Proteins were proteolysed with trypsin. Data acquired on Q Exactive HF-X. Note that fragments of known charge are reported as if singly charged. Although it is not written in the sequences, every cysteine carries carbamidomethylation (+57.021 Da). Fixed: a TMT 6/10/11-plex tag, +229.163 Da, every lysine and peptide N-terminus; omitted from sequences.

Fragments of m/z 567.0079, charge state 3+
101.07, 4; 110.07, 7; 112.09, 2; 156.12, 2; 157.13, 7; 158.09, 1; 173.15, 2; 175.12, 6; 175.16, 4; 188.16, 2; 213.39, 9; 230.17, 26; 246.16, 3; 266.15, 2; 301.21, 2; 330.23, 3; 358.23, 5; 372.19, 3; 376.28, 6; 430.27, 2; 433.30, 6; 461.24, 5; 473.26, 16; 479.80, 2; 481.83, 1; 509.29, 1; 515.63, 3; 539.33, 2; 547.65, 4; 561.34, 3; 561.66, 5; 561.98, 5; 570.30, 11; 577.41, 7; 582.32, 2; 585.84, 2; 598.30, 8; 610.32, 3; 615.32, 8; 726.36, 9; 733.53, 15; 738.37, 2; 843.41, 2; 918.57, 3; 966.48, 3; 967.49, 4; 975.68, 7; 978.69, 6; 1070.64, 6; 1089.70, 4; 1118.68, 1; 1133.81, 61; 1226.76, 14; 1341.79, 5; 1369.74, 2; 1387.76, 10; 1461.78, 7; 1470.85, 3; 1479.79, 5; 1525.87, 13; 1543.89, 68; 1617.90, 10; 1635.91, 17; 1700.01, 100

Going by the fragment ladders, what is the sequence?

The precursor at m/z 567.0079 with charge 3+ has a neutral mass of 1698.002 Da.

y series, C-terminal end first, starting from the mass of water plus a proton (19.018):
y1 376.28: +357.26 = K(+229.16)
y2 733.53: +357.25 = K(+229.16)
y(n) 1089.70: +356.17 = a stretch that the mass alone does not identify
y(n) 1226.76: +137.06 = H
y(n) 1341.79: +115.03 = D
The last y ion falls 357.22 short of MH+, which corresponds to Q with the terminal +229.16

b-ion ladder, read starting at the N-terminus, from a single proton (1.007):
b1 358.23: +357.22 = Q with the terminal +229.16
b2 473.26: +115.03 = D
b3 610.32: +137.06 = H
b4 738.37: +128.05 = Q
b6 966.48: +228.11 = a mass that would fit D + L/I, or E + V, or M + P
Taking water and the last b ion from MH+ leaves 714.52 = possibly K(+229.16) + K(+229.16)

Result: QDHQ<228.11>KK, incomplete where a mass is shown.

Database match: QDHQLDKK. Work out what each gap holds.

LD weighs 228.111, for the gap of 228.11.
Its calculated mass is 1698.003 Da, and the precursor gives 1698.002.

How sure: 99%
Peaks accounted for: y(1) +K = 376.28 | y(2) +K = 733.53 | y(5) +QLD = 1089.70 | y(6) +H = 1226.76 | y(7) +D = 1341.79 | b(1) +Q = 358.23 | b(2) +D = 473.26 | b(3) +H = 610.32 | b(4) +Q = 738.37 | b(6) +LD = 966.48 | a(1) = 330.23 | a(3) = 582.32 | prec-NH3+++ = 561.34 | Q immonium = 101.07 | H immonium = 110.07 | whole tag = 230.17 | b(6) M+1 = 967.49